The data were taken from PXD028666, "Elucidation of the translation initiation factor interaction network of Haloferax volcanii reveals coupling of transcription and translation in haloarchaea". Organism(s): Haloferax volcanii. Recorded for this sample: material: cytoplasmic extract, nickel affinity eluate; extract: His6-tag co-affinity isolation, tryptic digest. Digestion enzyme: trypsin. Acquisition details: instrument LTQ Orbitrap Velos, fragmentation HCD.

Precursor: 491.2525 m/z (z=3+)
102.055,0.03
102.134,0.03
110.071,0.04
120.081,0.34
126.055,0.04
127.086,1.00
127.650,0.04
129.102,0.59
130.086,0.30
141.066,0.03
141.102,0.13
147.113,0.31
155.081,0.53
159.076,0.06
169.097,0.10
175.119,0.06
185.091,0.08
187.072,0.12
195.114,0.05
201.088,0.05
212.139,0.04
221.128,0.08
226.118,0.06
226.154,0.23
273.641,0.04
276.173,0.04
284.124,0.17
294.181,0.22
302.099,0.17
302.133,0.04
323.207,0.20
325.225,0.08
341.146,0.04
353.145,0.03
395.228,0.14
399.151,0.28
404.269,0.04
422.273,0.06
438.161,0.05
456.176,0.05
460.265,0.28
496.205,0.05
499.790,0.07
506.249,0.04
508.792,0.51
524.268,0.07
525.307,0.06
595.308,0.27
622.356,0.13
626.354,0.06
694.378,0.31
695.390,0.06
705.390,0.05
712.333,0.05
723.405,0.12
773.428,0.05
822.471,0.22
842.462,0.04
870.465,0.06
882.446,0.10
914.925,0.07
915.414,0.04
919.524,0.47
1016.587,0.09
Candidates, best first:
#1 GPADDPPKVAETFK - near certain
Modifications: none
Chemical formula: C66H102N16O22
Monoisotopic mass: 1470.7355 Da
Share of listed intensity explained: 85%
Order not fixed by the main ion series: G1-P2
Matched peaks:
102.055,0.03 Imm-E
102.134,0.03 ?
110.071,0.04 ?
120.081,0.34 Imm-F
126.055,0.04 ?
127.086,1.00 a2
127.650,0.04 ?
129.102,0.59 y1-H2O
130.086,0.30 y1-NH3
141.066,0.03 ?
141.102,0.13 int PA-CO
147.113,0.31 y1
155.081,0.53 b2
159.076,0.06 int AD-CO
169.097,0.10 int PA
175.119,0.06 ?
185.091,0.08 ?
187.072,0.12 int AD
195.114,0.05 int PP
201.088,0.05 int AE
212.139,0.04 ?
221.128,0.08 ?
226.118,0.06 b3
226.154,0.23 int PK
273.641,0.04 ?
276.173,0.04 ?
284.124,0.17 int PAD
294.181,0.22 y2
302.099,0.17 int ADD
302.133,0.04 int AET
323.207,0.20 int PPK
325.225,0.08 int PKV
341.146,0.04 b4
353.145,0.03 ?
395.228,0.14 y3
399.151,0.28 int PADD
404.269,0.04 ?
422.273,0.06 int PPKV
438.161,0.05 b5-H2O
456.176,0.05 b5
460.265,0.28 y8++
496.205,0.05 int PADDP
499.790,0.07 y9-H2O++
506.249,0.04 ?
508.792,0.51 y9++
524.268,0.07 y4
525.307,0.06 int PKVAE
595.308,0.27 y5
622.356,0.13 int PPKVAE
626.354,0.06 int PKVAET
694.378,0.31 y6
695.390,0.06 ?
705.390,0.05 ?
712.333,0.05 ?
723.405,0.12 ?
773.428,0.05 ?
822.471,0.22 y7
842.462,0.04 ?
870.465,0.06 ?
882.446,0.10 ?
914.925,0.07 ?
915.414,0.04 ?
919.524,0.47 y8
1016.587,0.09 ?